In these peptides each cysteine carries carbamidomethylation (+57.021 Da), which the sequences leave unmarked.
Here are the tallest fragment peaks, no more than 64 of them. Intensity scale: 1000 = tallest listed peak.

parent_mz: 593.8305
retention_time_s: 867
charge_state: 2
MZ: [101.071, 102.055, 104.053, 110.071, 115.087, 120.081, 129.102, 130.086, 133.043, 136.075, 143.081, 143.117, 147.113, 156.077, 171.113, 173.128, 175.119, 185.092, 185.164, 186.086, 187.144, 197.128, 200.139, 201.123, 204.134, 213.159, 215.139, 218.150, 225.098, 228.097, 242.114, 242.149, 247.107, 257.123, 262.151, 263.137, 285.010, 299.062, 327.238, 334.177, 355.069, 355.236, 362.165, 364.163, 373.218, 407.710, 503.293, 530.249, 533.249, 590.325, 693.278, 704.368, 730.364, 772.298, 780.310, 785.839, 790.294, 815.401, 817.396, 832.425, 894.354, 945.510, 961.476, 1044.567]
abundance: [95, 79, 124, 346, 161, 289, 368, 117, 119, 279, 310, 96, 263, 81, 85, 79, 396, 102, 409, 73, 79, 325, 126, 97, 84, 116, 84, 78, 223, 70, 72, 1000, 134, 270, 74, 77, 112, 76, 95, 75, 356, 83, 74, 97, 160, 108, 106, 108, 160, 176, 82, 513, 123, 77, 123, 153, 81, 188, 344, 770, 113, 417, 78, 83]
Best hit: AAVIQNSSQLR
Confidence: 0.99
Molecular formula: C49H87N17O17
Calculated monoisotopic mass: 1185.6466 Da
Mass error: -0.1 ppm
Explained intensity: 38%
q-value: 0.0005
Observed mass: 1185.646 Da
Order taken from the database: S8-L10
Fragment matches: y1 (175.119), y4 (503.293), y5 (590.325), y6 (704.368), y7 (832.425), y8 (945.510), b2 (143.081), b3 (242.149), b4 (355.236), y7-NH3 (815.401), y7-H2O^2+ (407.710), a2 (115.087), a4 (327.238), imm. Q (101.071)

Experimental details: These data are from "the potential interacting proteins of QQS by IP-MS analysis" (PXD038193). Source organism: Arabidopsis thaliana. The sample: material: anthers; time: flower stage 12-15; genotype: QQS overexpression (35S:QQS-Flag); extract: anti-FLAG immunoprecipitation. Proteolysis was carried out with trypsin. These are HCD spectra acquired on LTQ.